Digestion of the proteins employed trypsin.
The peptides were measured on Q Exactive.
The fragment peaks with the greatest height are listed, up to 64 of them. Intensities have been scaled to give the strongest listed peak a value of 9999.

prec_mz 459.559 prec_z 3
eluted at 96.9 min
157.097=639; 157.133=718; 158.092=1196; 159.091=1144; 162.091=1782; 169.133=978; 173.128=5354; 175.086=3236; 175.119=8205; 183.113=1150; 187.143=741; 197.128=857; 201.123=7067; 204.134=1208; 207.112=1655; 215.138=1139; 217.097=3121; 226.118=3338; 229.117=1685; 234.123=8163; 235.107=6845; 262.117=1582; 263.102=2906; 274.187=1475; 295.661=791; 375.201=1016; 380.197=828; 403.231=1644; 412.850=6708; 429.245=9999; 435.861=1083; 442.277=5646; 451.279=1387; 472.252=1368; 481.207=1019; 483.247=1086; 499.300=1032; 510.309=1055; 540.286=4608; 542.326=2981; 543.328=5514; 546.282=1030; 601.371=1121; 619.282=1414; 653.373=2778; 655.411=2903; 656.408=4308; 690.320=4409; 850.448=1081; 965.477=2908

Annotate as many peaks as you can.
175.119 y1 | 274.187 y2 | 403.231 y3 | 540.286 y4 | 653.373 y5 | 235.107 b2 | 158.092 y1-NH3 | 850.448 y7-CH4SO | 965.477 y8-CH4SO | 217.097 b2-H2O | 207.112 a2

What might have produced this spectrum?
- FSIDNM(ox)LHEVR (0.99)

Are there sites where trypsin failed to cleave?
Count: 0.